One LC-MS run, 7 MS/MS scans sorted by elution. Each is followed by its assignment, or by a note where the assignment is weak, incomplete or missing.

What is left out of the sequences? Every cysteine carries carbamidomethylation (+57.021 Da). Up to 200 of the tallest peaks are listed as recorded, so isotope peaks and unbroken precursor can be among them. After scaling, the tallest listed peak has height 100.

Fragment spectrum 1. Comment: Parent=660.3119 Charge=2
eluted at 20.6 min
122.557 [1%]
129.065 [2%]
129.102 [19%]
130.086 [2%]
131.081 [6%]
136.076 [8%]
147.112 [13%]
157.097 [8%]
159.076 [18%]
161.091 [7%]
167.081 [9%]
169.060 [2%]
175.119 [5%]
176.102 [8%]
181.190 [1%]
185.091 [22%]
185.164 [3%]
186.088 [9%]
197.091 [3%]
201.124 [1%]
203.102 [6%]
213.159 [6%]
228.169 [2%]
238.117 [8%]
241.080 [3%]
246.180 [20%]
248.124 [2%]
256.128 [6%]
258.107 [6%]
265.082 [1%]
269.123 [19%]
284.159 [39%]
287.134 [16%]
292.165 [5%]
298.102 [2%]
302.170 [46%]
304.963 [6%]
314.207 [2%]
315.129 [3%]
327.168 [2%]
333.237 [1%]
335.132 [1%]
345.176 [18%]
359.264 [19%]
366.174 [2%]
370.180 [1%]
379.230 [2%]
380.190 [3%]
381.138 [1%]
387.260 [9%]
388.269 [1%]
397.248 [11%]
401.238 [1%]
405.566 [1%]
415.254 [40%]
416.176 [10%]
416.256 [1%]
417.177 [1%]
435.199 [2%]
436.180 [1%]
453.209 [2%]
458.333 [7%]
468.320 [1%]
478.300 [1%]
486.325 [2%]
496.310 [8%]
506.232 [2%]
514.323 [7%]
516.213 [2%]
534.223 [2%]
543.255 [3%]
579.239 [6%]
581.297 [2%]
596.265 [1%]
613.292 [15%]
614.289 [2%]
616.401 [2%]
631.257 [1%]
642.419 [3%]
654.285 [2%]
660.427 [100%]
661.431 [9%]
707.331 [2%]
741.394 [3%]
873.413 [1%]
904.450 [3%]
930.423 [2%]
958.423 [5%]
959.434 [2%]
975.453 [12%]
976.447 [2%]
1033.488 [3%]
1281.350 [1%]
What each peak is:
269.123 b(3)-H2O
345.176 y(4)
159.076 b(2)
287.134 b(3)
613.292 y(7)
975.453 b(9)
416.176 b(4)
238.117 int. PSA-H2O
136.076 Imm-Y
161.091 y(2)
131.081 a(2)
579.239 b(5)
256.128 int. PSA
958.423 b(9)-NH3
904.450 y(9)
1033.488 y(10)
741.394 y(8)
315.129 int. GQE
248.124 y(3)
707.331 b(6)
453.209 int. PGNPS
959.434 b(9)-NH3 isotope
327.168 y(4)-H2O
366.174 int. PGNP
596.265 y(7)-NH3
417.177 b(4) isotope
ID: TGQEYKPGNPSAA, probability 99%
Termini: one end was not made by the enzyme
Residues whose order the peaks leave open: T1-G2, P7-N9

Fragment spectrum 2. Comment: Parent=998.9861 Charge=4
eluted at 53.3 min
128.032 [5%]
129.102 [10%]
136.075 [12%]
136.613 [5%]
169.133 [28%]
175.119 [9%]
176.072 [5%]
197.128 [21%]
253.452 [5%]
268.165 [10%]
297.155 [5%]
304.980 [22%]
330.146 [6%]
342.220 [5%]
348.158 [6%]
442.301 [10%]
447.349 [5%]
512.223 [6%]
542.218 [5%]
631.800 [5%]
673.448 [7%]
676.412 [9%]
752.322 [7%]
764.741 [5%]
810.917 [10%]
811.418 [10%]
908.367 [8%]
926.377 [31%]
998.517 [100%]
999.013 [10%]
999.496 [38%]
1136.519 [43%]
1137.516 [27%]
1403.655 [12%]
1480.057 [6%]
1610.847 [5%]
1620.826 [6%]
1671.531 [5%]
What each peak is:
1136.519 b(11)
926.377 b(9)
169.133 int. PV-CO
1137.516 b(11) isotope
197.128 int. PV
1403.655 b(14)
136.075 Imm-Y
129.102 y(1)-H2O
810.917 y(16) 2+
811.418 y(16) 2+ isotope
442.301 y(4)
268.165 int. PVA
676.412 y(6)
908.367 b(9)-H2O
512.223 b(10) 2+
1620.826 y(16)
542.218 b(5)
297.155 int. PQA
ID: STEHSPTDAPLPVAPSYSYATPTPQASSQSTSAPHPVVK via the M+2 peak, probability 60%

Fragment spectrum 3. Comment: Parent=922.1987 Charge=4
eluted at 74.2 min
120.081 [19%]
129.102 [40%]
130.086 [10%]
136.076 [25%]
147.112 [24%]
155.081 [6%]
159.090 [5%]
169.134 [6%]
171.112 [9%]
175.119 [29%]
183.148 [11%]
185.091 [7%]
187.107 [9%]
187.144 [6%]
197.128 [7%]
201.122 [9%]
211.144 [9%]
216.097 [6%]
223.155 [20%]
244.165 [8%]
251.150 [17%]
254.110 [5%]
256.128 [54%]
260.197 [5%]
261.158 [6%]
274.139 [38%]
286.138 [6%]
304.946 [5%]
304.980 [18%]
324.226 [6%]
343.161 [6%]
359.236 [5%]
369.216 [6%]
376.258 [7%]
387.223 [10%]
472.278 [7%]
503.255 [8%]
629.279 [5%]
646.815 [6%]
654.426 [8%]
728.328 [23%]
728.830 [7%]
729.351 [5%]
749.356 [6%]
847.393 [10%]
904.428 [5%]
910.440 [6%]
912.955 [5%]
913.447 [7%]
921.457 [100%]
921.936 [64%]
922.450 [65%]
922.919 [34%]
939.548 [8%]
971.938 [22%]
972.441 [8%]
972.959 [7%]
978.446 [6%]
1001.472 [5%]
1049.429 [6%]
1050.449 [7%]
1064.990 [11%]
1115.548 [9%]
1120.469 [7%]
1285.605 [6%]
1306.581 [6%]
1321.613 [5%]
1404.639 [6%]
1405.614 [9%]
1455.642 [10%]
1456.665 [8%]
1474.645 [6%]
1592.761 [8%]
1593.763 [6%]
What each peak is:
256.128 b(3)-H2O
274.139 b(3)
175.119 y(1)
728.328 y(15) 2+
971.938 y(20) 2+
1064.990 y(22) 2+
387.223 b(4)
847.393 y(9)
1455.642 y(15)
1456.665 y(31)-H2O 2+
972.441 y(20) 2+ isotope
503.255 y(5)
1592.761 y(34)-NH3 2+
728.830 y(15) 2+ isotope
1285.605 y(27) 2+
216.097 int. TGG
369.216 b(4)-H2O
343.161 int. SAPS
629.279 y(13) 2+
ID: SSVLPSALTTSAPSSAVSVVSSVDPTHASDTGGESPGSR via the M+1 peak, probability 90%
Residues whose order the peaks leave open: S1-V3, P5-A12, P13-V17, S18-V19, V20-D24, P25-T26, H27-D30, T31-E34, S35-S38

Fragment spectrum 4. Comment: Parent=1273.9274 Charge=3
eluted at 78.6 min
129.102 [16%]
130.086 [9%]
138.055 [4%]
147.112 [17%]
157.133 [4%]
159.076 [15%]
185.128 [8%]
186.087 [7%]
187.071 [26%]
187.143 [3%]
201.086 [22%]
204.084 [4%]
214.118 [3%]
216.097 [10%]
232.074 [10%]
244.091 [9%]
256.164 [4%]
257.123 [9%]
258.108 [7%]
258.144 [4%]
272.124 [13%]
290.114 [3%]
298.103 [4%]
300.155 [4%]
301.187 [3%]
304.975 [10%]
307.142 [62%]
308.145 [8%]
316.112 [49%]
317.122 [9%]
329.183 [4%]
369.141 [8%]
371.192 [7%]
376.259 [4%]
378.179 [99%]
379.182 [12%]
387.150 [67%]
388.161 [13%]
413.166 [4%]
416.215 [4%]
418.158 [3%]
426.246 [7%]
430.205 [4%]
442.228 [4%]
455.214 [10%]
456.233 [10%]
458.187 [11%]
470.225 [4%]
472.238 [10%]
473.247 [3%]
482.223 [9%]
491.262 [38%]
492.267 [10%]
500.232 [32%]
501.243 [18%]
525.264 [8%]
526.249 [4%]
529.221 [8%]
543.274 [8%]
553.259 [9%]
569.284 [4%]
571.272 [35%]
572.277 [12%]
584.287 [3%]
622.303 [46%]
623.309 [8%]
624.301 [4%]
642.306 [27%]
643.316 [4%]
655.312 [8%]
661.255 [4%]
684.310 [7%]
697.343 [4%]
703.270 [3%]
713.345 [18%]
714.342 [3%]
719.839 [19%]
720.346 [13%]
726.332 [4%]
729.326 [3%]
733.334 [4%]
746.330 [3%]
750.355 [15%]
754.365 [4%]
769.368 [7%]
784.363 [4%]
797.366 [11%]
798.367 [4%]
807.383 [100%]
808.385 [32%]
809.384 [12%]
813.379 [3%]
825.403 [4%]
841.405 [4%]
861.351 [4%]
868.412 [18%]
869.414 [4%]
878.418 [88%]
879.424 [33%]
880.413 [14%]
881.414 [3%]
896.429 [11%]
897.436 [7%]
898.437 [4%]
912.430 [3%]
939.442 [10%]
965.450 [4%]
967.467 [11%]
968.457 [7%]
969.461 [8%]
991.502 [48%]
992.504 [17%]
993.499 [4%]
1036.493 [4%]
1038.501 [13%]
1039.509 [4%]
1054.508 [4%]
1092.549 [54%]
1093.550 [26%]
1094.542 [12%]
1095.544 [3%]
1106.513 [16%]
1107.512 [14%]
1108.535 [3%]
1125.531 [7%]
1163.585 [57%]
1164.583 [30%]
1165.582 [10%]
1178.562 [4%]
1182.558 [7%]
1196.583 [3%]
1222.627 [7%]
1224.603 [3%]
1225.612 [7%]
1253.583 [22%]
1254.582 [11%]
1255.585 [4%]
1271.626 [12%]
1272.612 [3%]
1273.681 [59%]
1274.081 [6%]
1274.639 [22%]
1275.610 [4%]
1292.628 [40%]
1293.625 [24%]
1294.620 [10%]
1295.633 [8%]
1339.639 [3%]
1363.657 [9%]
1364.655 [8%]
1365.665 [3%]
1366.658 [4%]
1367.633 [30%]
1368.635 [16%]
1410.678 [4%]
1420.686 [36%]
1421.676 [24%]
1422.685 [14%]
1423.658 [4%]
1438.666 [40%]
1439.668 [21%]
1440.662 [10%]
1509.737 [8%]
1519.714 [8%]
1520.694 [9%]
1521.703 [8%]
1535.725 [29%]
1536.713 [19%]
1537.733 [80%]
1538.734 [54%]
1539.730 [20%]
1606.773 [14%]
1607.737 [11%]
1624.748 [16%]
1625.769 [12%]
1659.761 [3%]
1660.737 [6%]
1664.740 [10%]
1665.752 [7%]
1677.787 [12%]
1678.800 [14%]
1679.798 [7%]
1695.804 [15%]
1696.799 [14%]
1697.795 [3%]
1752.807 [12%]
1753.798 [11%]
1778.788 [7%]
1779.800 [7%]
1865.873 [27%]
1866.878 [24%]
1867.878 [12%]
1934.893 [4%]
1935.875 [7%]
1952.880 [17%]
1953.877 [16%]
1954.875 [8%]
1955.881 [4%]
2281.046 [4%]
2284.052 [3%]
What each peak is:
807.383 y(7)
378.179 y(3)
878.418 y(8)
1537.733 b(15)
387.150 b(4)
307.142 y(2)
1163.585 y(11)
1538.734 b(15) isotope
1092.549 y(10)
316.112 b(3)
991.502 y(9)
622.303 y(5)
1438.666 b(14)
1292.628 y(12)
491.262 y(4)
1420.686 y(14)
571.272 b(6)
879.424 y(8) isotope
500.232 b(5)
808.385 y(7) isotope
1164.583 y(11) isotope
1367.633 b(13)
1535.725 y(15)
642.306 b(7)
1093.550 y(10) isotope
187.071 b(2)
1293.625 y(12) isotope
201.086 int. AE
1253.583 b(12)
1439.668 b(14) isotope
1539.730 b(15) 2nd isotope
719.839 b(14) 2+
713.345 b(8)
868.412 b(18)-NH3 2+
992.504 y(9) isotope
1952.880 y(19)
147.112 y(1)
1953.877 y(19) isotope
1106.513 b(11)
1368.635 b(13) isotope
129.102 y(1)-H2O
1624.748 b(16)
159.076 a(2)
750.355 y(6)
1695.804 b(17)
1696.799 b(17) isotope
1678.800 b(17)-H2O isotope
1107.512 b(11) isotope
388.161 int. AGQM
272.124 int. AEA
720.346 b(14) 2+ isotope
1677.787 b(17)-H2O
809.384 y(7) 2nd isotope
1752.807 b(18)
379.182 y(3) isotope
572.277 b(6) isotope
1254.582 b(12) isotope
1753.798 b(18) isotope
1607.737 b(16)-NH3
1165.582 y(11) 2nd isotope
1294.620 y(12) 2nd isotope
472.238 a(5)
216.097 int. SAG
1440.662 b(14) 2nd isotope
232.074 int. AC
492.267 y(4) isotope
1664.740 y(16)
482.223 b(5)-H2O
257.123 int. QQ
553.259 b(6)-H2O
1520.694 b(15)-NH3
244.091 int. NE
130.086 y(1)-NH3
1363.657 y(13)
1364.655 y(13) isotope
1509.737 a(15)
969.461 b(10)
1954.875 y(19) 2nd isotope
185.128 int. AL
308.145 y(2) isotope
543.274 a(6)
1295.633 y(12) 3rd isotope
1519.714 b(15)-H2O
623.309 y(5) isotope
1521.703 b(15)-NH3 isotope
369.141 b(4)-H2O
1665.752 y(16) isotope
769.368 b(15) 2+
1679.798 b(17)-H2O 2nd isotope
968.457 b(20)-NH3 2+
684.310 b(13) 2+
1778.788 y(17)
1779.800 y(17) isotope
186.087 int. NA
258.108 int. GAE
256.164 int. ALA
993.499 y(9) 2nd isotope
841.405 b(9)
329.183 int. AVSA
1410.678 a(14)
157.133 int. AL-CO
1366.658 y(13) 3rd isotope
733.334 y(6)-NH3
1955.881 y(19) 3rd isotope
258.144 int. AVS
1255.585 b(12) 2nd isotope
298.103 b(3)-H2O
624.301 b(7)-H2O
2281.046 y(23)
1275.610 y(12)-NH3
714.342 b(8) isotope
1697.795 b(17) 2nd isotope
214.118 int. AAA
1365.665 y(13) 2nd isotope
290.114 y(2)-NH3
418.158 int. SSNE
1339.639 a(13)
1659.761 y(33) 2+
ID: DAEALAAAQQHFNAVSAGLSSNEDGAEATLAGQMIACK via the M+2 peak, probability 99%
Residues whose order the peaks leave open: D1-A2

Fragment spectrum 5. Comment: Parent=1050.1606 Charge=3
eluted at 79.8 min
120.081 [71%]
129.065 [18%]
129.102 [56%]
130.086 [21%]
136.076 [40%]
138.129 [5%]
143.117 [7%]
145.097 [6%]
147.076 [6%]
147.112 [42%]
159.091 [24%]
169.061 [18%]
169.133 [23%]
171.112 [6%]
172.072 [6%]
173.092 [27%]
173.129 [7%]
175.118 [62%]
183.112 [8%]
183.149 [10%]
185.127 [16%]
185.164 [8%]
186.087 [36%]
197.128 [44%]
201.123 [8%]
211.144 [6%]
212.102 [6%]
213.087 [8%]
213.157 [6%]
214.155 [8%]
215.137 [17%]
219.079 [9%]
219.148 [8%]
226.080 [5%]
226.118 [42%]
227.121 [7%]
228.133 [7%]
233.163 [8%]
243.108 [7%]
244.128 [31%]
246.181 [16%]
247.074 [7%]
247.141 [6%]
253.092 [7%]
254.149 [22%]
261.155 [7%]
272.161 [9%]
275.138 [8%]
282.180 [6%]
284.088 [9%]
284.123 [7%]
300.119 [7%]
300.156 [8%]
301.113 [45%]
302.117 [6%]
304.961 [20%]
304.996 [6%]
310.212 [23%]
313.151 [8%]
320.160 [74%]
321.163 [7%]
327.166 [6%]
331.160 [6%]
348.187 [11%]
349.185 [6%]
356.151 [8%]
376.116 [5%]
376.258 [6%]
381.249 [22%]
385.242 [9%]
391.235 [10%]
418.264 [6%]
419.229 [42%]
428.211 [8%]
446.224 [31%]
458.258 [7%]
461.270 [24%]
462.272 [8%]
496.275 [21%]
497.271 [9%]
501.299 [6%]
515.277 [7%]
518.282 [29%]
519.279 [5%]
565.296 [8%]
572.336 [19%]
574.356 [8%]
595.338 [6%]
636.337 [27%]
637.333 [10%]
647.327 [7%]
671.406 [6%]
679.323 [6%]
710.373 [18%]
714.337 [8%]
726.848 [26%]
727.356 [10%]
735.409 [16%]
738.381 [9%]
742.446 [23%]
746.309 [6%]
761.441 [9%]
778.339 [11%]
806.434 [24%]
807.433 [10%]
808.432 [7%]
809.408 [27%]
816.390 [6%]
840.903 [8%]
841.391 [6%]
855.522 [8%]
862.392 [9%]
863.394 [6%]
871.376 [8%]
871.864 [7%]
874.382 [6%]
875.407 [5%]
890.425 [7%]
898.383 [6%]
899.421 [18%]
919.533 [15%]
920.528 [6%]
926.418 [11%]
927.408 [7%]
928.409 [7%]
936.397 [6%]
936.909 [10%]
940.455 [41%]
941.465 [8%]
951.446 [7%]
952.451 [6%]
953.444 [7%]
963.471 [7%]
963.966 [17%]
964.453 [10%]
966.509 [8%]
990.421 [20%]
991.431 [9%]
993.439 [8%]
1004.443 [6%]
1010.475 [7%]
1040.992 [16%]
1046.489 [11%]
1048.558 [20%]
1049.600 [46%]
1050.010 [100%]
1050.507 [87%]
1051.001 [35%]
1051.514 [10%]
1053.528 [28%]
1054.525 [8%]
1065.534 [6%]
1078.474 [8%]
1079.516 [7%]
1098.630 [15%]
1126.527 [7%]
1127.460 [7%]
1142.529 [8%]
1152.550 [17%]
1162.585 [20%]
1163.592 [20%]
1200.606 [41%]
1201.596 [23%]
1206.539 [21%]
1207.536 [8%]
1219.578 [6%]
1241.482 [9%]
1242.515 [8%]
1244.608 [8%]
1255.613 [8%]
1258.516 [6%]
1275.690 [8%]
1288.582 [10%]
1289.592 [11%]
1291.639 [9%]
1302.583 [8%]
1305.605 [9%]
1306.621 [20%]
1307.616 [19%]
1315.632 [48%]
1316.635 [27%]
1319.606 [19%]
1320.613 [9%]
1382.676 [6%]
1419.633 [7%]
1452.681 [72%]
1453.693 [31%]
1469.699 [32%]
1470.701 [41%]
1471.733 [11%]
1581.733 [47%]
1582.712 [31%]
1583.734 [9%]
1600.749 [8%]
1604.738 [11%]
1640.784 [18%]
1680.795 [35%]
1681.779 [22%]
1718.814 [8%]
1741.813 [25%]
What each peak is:
129.102 y(1)-H2O
301.113 b(3)
147.112 y(1)
186.087 b(2)
636.337 y(6)
742.446 y(8)-CH4SO
1206.539 b(21) 2+
130.086 y(1)-NH3
572.336 y(6)-CH4SO
169.061 b(2)-NH3
735.409 y(7)
246.181 y(2)
919.533 y(9)
284.088 b(3)-NH3
1241.482 b(11)
855.522 y(9)-CH4SO
201.123 y(4)-NH3 2+
1275.690 y(12)
565.296 y(5)
501.299 y(5)-CH4SO
936.397 b(16) 2+
418.264 y(4)
920.528 y(9) isotope
302.117 b(3) isotope
671.406 y(7)-CH4SO
ID: GQDMETEAHQNKLEEMINELAVAM(+15.99)TAVK via the M+2 peak, probability 90%
Residues whose order the peaks leave open: G1-Q2, M4-N11, K12-M16, I17-E19, L20-A21, T25-A26

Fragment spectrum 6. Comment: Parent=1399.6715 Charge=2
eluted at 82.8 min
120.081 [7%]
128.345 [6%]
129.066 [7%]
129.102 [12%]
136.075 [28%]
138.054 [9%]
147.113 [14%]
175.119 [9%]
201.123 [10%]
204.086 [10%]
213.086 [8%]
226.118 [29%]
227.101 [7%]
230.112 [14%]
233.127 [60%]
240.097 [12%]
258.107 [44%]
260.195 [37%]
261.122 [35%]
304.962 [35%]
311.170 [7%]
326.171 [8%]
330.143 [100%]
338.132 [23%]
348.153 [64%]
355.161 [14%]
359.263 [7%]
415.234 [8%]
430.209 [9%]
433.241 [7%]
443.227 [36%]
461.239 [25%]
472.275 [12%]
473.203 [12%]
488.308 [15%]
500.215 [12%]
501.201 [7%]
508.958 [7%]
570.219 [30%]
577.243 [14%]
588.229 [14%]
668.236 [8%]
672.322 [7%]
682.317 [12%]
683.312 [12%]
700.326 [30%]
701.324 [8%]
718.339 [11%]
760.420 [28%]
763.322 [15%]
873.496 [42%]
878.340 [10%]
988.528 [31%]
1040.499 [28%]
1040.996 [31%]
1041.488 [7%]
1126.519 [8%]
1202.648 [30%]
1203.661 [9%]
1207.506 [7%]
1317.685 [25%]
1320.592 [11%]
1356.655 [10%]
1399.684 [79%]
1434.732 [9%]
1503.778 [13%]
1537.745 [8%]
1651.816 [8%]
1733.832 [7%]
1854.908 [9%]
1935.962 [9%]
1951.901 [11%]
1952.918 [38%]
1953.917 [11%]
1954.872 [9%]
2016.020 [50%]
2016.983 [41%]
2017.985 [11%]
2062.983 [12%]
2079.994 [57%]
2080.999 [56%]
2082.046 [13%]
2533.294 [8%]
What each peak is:
330.143 int. PYS-H2O
348.153 int. PYS
2079.994 y(18)
2080.999 y(18) isotope
258.107 b(2)
873.496 y(8)
260.195 y(2)
1040.996 y(18) 2+ isotope
988.528 y(9)
700.326 b(6)-H2O
1202.648 y(11)
760.420 y(7)
136.075 Imm-Y
1040.499 y(18) 2+
461.239 int. PYSL
1317.685 y(12)
338.132 b(3)-NH3
488.308 y(4)
763.322 int. PQGFM(+15.99)W
230.112 a(2)
588.229 b(5)-NH3
355.161 b(3)
147.113 y(1)
577.243 int. PQGFM(+15.99)
1503.778 y(13)
500.215 b(4)-H2O
129.102 y(1)-H2O
2062.983 y(18)-NH3
240.097 b(2)-H2O
718.339 b(6)
1854.908 y(16)
430.209 int. PQGF
1203.661 y(11) isotope
701.324 b(6)-H2O isotope
1041.488 y(18) 2+ 2nd isotope
359.263 y(3)
501.201 b(4)-NH3
120.081 Imm-F
ID: QEPYSLPQGFM(+15.99)WDTLDLSNAEVLK via the M+1 peak, probability 99%
Residues whose order the peaks leave open: Q1-E2, Y4-L6, P7-Q8, G9-M11, T14-L15, S18-A20

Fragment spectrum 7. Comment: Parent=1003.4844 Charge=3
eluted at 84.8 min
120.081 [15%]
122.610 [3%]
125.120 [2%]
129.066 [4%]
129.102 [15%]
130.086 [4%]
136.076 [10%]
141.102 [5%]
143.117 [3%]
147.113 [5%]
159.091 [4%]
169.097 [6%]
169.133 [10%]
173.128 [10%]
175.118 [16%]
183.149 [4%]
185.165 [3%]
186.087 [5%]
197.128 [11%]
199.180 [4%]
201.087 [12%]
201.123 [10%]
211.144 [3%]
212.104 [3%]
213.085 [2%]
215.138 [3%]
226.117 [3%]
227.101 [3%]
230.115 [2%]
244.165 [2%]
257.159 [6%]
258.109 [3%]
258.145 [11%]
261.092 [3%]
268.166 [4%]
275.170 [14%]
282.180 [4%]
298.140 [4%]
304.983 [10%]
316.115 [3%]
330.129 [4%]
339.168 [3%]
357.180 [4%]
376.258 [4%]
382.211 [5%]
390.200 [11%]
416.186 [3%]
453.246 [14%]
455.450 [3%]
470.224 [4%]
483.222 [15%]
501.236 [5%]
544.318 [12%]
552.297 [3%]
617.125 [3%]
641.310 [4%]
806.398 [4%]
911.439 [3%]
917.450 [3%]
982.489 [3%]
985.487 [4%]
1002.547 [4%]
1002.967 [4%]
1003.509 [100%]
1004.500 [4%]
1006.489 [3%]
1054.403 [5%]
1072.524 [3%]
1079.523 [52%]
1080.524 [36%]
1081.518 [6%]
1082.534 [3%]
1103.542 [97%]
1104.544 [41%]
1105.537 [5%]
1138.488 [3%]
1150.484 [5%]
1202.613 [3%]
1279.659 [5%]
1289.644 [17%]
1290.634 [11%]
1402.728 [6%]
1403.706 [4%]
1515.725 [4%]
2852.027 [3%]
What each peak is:
1103.542 y(9)
1104.544 y(9) isotope
1289.644 y(11)
175.118 y(1)
120.081 Imm-F
453.246 int. PVANA
544.318 y(4)
136.076 Imm-Y
1402.728 y(12)
298.140 int. PAE
330.129 int. AEE
268.166 int. PVA
1202.613 y(10)
1006.489 y(8)
917.450 y(7)-H2O
261.092 b(2)
ID: EMAEEYLGMPVANAVISVPAEFDLQQR via the M+1 peak, probability 85%
Residues whose order the peaks leave open: E1-M2, A3-V15, A20-D23, L24-Q26

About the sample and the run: The analysed material came from Mus musculus. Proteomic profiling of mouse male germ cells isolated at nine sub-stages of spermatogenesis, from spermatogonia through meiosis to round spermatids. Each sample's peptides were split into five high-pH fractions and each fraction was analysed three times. Sample details: material: male germ cells; fraction: fraction 3. Protein cleavage by trypsin. Measured on Q Exactive HF (HCD).